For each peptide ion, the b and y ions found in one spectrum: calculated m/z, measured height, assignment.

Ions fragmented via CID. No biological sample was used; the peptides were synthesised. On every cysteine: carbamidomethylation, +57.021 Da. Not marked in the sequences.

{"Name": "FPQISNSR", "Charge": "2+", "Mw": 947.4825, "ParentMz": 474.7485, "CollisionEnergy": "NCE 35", "Mz": [175.119,232.117,245.128,262.151,352.688,373.187,376.194,401.214,463.226,486.271,573.303,576.310,687.346,704.369,774.378,801.421], "rel_int": [3,2,11,8,8,10,9,100,33,7,5,30,7,40,2,8], "ion": ["y1","y4^2","b2","y2","y6^2","b3","y3","y7^2","y4","b4","b5","y5","b6","y6","b7","y7"]}

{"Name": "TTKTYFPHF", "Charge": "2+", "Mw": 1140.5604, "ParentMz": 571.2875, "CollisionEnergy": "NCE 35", "Mz": [166.086,203.103,303.145,331.198,400.198,406.192,420.219,432.245,470.240,488.748,520.764,547.266,595.309,710.330,742.377,811.377,839.430,939.472,976.489], "rel_int": [3,4,20,10,51,12,3,19,100,89,13,19,10,34,30,82,12,21,3], "ion": ["y1","b2","y2","b3","y3","y6^2","b7^2","b4","y7^2","b8^2","y8^2","y4","b5","y5","b6","y6","b7","y7","b8"]}

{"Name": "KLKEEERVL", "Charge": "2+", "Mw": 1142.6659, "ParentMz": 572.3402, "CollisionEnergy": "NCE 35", "Mz": [231.170,242.186,258.661,370.281,387.271,451.751,457.259,499.324,506.793,508.293,516.314,628.366,645.357,757.409,774.399,902.494,913.510,1015.578], "rel_int": [1,15,2,14,17,78,25,11,29,64,61,16,47,15,100,91,2,53], "ion": ["y2","b2","y4^2","b3","y3","y7^2","b7^2","b4","b8^2","y8^2","y4","b5","y5","b6","y6","y7","b7","y8"]}

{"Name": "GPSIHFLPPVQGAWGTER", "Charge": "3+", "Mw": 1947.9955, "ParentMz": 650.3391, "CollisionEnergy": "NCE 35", "Mz": [304.162,324.659,360.177,388.688,405.209,425.235,452.717,462.231,473.761,492.257,502.251,523.295,550.778,587.324,599.304,615.835,639.325,719.347,729.380,744.393,752.409,772.904,776.369,797.910,823.428,849.462,854.452,887.949,897.968,904.427,1003.496,1045.583,1100.548,1173.641,1301.700], "rel_int": [3,4,1,3,7,6,20,47,18,2,1,58,5,62,100,34,6,15,2,74,73,14,77,5,5,4,2,8,1,36,3,25,3,3,2], "ion": ["y2","y5^2","y6^2","y7^2","y3","b8^2","y8^2","y4","b9^2","b5","y9^2","b10^2","y10^2","b11^2","y11^2","b12^2","b6","y6","y13^2","b14^2","b7","b15^2","y7","y14^2","b16^2","b8","y15^2","b17^2","y16^2","y8","y9","b10","y10","b11","b13"]}

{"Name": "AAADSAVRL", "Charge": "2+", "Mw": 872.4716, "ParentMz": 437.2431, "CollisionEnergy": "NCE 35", "Mz": [132.102,143.081,214.119,288.203,329.146,330.687,366.206,371.696,387.271,401.725,416.178,458.309,487.215,545.341,586.283,660.367,731.405,742.384,802.442], "rel_int": [5,25,17,40,30,5,24,100,44,9,31,31,26,50,23,50,89,26,2], "ion": ["y1","b2","b3","y2","b4","y6^2","y7^2","b8^2","y3","y8^2","b5","y4","b6","y5","b7","y6","y7","b8","y8"]}

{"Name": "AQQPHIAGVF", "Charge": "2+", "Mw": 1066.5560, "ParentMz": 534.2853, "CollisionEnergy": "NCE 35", "Mz": [166.086,200.103,265.155,322.176,328.162,373.701,393.213,402.212,425.214,434.737,451.746,498.767,506.297,562.273,643.356,675.357,740.409,746.394,803.416,868.468,902.484], "rel_int": [25,27,4,3,18,1,11,3,1,5,100,5,5,4,5,18,59,14,8,51,53], "ion": ["y1","b2","y2","y3","b3","b7^2","y4","b8^2","b4","y8^2","b9^2","y9^2","y5","b5","y6","b6","y7","b7","b8","y8","b9"]}

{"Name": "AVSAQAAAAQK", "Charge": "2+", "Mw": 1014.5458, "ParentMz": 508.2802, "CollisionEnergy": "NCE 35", "Mz": [147.113,171.113,258.145,275.171,329.182,344.193,346.208,379.711,417.246,423.227,457.241,472.762,488.283,528.278,559.320,599.315,670.352,687.378,741.389,758.416,845.448,869.448], "rel_int": [2,23,13,8,10,11,32,2,57,55,22,4,45,22,49,32,24,39,15,18,100,21], "ion": ["y1","b2","b3","y2","b4","y7^2","y3","y8^2","y4","y9^2","b5","y10^2","y5","b6","y6","b7","b8","y7","b9","y8","y9","b10"]}

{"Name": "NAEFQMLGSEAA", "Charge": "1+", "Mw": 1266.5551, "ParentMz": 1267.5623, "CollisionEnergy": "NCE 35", "Mz": [547.272,590.257,678.313,721.297,806.371,834.381,891.403,953.440,978.435,1082.482,1107.478,1153.519,1178.515], "rel_int": [2,2,8,9,6,31,14,6,18,2,51,2,100], "ion": ["y6","b5","y7","b6","y8","b7","b8","y9","b9","y10","b10","y11","b11"]}

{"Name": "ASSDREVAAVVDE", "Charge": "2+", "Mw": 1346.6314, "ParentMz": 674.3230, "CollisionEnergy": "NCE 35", "Mz": [263.087,362.156,444.215,461.224,494.259,517.237,532.261,543.283,595.288,600.796,603.298,638.804,646.279,702.367,745.348,816.385,887.422,986.490,987.511,1085.559,1200.585], "rel_int": [21,32,8,21,51,2,10,45,2,23,13,4,4,1,17,16,49,100,44,38,3], "ion": ["y2","y3","b9^2","y4","y9^2","b5","y5","b11^2","y11^2","b12^2","y6","y12^2","b6","y7","b7","b8","b9","b10","y9","b11","b12"]}

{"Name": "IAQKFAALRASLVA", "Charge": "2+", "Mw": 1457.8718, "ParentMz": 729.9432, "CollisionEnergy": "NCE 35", "Mz": [313.187,441.282,500.309,535.827,573.853,579.343,588.350,616.378,635.885,637.883,659.388,673.401,685.419,800.499,843.509,871.536,999.610,1018.604,1070.647,1146.699,1157.679,1270.763], "rel_int": [6,3,3,3,7,14,13,11,41,3,9,5,100,13,8,29,8,44,4,9,3,3], "ion": ["b3","b4","b9^2","b10^2","y11^2","b11^2","b5","y6","b12^2","y12^2","b6","y13^2","b13^2","y8","b8","y9","b9","y10","b10","y11","b11","b12"]}

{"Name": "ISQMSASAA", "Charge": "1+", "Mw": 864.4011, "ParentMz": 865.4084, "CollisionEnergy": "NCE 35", "Mz": [329.182,406.193,460.222,537.234,547.254,618.292,665.292,705.324,776.361], "rel_int": [2,1,3,3,3,21,6,19,100], "ion": ["b3","y5","b4","y6","b5","b6","y7","b7","b8"]}

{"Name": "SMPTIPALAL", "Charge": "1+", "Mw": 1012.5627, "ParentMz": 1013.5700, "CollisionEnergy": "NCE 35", "Mz": [484.313,530.264,597.397,698.445,795.497,811.438,882.475], "rel_int": [100,5,5,4,66,33,41], "ion": ["y5","b5","y6","y7","y8","b8","b9"]}

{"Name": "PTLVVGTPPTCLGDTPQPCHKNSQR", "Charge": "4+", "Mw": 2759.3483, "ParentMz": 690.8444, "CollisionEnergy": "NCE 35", "Mz": [312.192,385.207,411.260,417.872,451.554,465.222,504.252,508.904,510.329,513.749,546.599,567.350,577.778,599.942,626.304,632.347,633.625,665.976,668.398,676.828,698.327,732.009,734.341,751.016,753.042,762.852,765.451,769.406,784.039,817.062,819.394,820.067,854.757,862.503,888.439,899.410,929.437,949.933,963.551,998.460,1026.490,1046.986,1123.582,1126.021], "rel_int": [4,1,13,3,3,1,3,3,18,11,10,5,3,12,36,8,7,9,35,32,82,8,25,23,2,100,3,5,22,6,27,8,7,2,3,15,2,5,5,14,6,4,5,2], "ion": ["b3","y6^2","b4","y10^3","y11^3","y7^2","y4","y13^3","b5","y8^2","y14^3","b6","y9^2","y15^3","y10^2","y5","y16^3","y17^3","b7","y11^2","y18^3","y19^3","y12^2","y20^3","b21^3","y13^2","b8","y6","y21^3","y22^3","y14^2","b23^3","y23^3","b9","y24^3","y15^2","y7","y16^2","b10","y17^2","y8","y18^2","b11","y20^2"]}

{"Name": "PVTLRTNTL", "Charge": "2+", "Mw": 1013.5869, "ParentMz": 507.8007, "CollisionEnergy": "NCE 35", "Mz": [197.128,233.150,298.176,347.193,391.730,409.740,411.260,442.253,448.240,459.274,567.361,604.341,668.409,717.425,782.452,818.473,883.500,917.541], "rel_int": [21,7,8,2,6,1,5,40,2,1,9,10,8,12,8,100,5,6], "ion": ["b2","y2","b3","y3","b7^2","y7^2","b4","b8^2","y4","y8^2","b5","y5","b6","y6","b7","y7","b8","y8"]}